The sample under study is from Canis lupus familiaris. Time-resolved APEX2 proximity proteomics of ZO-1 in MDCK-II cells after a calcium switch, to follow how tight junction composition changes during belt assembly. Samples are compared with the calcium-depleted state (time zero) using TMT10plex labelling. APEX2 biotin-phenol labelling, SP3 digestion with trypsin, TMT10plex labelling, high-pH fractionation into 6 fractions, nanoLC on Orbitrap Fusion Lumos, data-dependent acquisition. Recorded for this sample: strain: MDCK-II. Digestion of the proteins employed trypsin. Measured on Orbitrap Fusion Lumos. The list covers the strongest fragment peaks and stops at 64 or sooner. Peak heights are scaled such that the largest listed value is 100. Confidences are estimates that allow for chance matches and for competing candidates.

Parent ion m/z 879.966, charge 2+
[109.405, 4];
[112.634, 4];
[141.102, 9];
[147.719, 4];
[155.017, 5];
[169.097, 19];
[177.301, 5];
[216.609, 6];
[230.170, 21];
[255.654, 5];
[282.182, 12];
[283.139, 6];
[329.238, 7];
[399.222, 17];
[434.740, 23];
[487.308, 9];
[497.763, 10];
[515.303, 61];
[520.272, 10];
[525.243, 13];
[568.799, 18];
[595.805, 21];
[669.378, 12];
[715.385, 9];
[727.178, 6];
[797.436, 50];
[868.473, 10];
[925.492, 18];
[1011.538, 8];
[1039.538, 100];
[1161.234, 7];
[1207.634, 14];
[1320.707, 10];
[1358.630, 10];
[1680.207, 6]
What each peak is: b9 1039.538, b3 515.303, b6 797.436, intact tag 230.170, int PA 169.097, b8 925.492, b11 1207.634, int PGQAGN 525.243, b5 669.378, int PAL 282.182, b7 868.473, b12 1320.707, a3 487.308, int PA-CO 141.102, a9 1011.538, b1 329.238, int PGQ 283.139
Best candidate: [TMT6plex]-VGEPGQAGNPALVSAY
Match probability: 0.99
PTMs: a TMT 6/10/11-plex tag on the N-terminus; Chemical formula: C75[13C]4H124N19[15N]O25; Monoisotopic mass: 1757.9151 Da; Bond coverage: 9 of 15; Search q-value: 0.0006; Protein match: Filamin B (FLNB, A0A8C0PEU4); Location: 2406-2421; Neutral mass: 1757.917 Da; Termini: one end was not made by the enzyme